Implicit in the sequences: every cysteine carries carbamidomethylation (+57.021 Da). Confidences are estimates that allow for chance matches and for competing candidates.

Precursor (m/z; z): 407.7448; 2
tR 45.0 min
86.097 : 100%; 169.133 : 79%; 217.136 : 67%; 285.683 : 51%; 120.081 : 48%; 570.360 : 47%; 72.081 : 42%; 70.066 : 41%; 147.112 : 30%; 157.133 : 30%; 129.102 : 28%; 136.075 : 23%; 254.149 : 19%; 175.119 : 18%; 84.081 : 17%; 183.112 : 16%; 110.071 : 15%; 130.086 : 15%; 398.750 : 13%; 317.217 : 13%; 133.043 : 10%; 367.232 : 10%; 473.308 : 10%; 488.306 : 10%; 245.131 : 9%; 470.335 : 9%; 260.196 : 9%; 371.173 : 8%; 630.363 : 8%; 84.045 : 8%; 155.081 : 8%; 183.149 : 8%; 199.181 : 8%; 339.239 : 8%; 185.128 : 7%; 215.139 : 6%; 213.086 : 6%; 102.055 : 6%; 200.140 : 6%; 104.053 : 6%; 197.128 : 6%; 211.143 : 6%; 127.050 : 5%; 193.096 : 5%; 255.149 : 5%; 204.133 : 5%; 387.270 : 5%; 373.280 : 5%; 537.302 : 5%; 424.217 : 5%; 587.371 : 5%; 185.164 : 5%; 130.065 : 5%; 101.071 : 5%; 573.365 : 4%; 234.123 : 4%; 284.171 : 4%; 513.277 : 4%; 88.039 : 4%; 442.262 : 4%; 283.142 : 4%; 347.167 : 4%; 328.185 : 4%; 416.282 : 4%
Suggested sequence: LMPGVLGK
Confidence: 99%
Calculated monoisotopic mass: 813.4782 Da
Precursor mass error: -3.9 ppm
Intensity explained: 53%
Bond coverage: 6 of 7
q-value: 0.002
Measured neutral mass: 813.475 Da
Order not fixed by the main ion series: L1-M2
Peak assignments:
86.097 : 100% <L/I immonium>; 169.133 : 79% <?>; 217.136 : 67% <a(2)>; 285.683 : 51% <y(6)^2>; 120.081 : 48% <?>; 570.360 : 47% <y(6)>; 72.081 : 42% <V immonium>; 70.066 : 41% <P immonium>; 147.112 : 30% <y(1)>; 157.133 : 30% <?>; 129.102 : 28% <y(1)-18>; 136.075 : 23% <?>; 254.149 : 19% <PGV internal>; 175.119 : 18% <?>; 84.081 : 17% <K-17 immonium>; 183.112 : 16% <?>; 110.071 : 15% <?>; 130.086 : 15% <y(1)-17>; 398.750 : 13% <?>; 317.217 : 13% <y(3)>; 133.043 : 10% <?>; 367.232 : 10% <PGVL internal>; 473.308 : 10% <y(5)>; 488.306 : 10% <?>; 245.131 : 9% <b(2)>; 470.335 : 9% <?>; 260.196 : 9% <?>; 371.173 : 8% <?>; 630.363 : 8% <?>; 84.045 : 8% <?>; 155.081 : 8% <PG internal>; 183.149 : 8% <?>; 199.181 : 8% <?>; 339.239 : 8% <?>; 185.128 : 7% <?>; 215.139 : 6% <?>; 213.086 : 6% <?>; 102.055 : 6% <?>; 200.140 : 6% <?>; 104.053 : 6% <M immonium>; 197.128 : 6% <?>; 211.143 : 6% <?>; 127.050 : 5% <?>; 193.096 : 5% <?>; 255.149 : 5% <?>; 204.133 : 5% <y(2)>; 387.270 : 5% <?>; 373.280 : 5% <?>; 537.302 : 5% <?>; 424.217 : 5% <?>; 587.371 : 5% <?>; 185.164 : 5% <?>; 130.065 : 5% <?>; 101.071 : 5% <?>; 573.365 : 4% <?>; 234.123 : 4% <?>; 284.171 : 4% <?>; 513.277 : 4% <?>; 88.039 : 4% <?>; 442.262 : 4% <?>; 283.142 : 4% <?>; 347.167 : 4% <?>; 328.185 : 4% <?>; 416.282 : 4% <y(4)>

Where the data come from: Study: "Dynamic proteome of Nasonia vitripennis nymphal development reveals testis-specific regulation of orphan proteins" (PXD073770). Taxon: Nasonia vitripennis. Proteins were proteolysed with trypsin. For these measurements the instrument was Q Exactive HF.